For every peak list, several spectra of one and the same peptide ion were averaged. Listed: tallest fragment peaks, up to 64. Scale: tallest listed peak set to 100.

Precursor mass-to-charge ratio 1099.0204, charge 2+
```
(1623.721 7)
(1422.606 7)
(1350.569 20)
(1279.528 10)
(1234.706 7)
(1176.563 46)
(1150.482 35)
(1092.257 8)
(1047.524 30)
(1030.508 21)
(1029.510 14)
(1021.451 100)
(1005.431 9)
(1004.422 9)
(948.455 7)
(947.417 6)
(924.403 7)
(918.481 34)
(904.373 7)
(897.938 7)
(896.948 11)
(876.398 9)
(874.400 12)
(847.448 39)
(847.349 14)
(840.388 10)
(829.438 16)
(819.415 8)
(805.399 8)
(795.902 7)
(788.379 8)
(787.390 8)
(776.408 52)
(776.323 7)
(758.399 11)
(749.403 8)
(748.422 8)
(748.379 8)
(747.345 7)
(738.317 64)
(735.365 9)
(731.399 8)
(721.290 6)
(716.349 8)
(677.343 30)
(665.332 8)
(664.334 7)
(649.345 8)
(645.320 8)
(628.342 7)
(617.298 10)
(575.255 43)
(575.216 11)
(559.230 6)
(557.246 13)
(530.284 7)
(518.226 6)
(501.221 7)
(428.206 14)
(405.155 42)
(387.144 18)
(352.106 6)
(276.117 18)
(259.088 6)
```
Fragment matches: 276.117 [y2] | 405.155 [y3] | 575.255 [y5] | 738.317 [y6] | 924.403 [y7] | 1021.451 [y8] | 1150.482 [y9] | 1279.528 [y10] | 1350.569 [y11] | 677.343 [b6] | 776.408 [b7] | 847.448 [b8] | 918.481 [b9] | 1047.524 [b10] | 1176.563 [b11] | 259.088 [y2-NH3] | 387.144 [y3-H2O] | 501.221 [y4-NH3] | 557.246 [y5-H2O] | 721.290 [y6-NH3] | 1004.422 [y8-NH3] | 530.284 [b5-H2O] | 758.399 [b7-H2O] | 829.438 [b8-H2O] | 1029.510 [b10-H2O] | 649.345 [a6] | 748.422 [a7] | 428.206 [internal-GIEQ] | 617.298 [internal-PWYGI] | 1005.431 [y8-NH3 M+1]
Suggested sequence: IFSSLEVAAEEPWYGIEQE (99%)
PTMs: none
Intensity explained: 72%
Bond coverage: 11 of 18

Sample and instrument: Source species: Zea mays. Dissociation method: CID.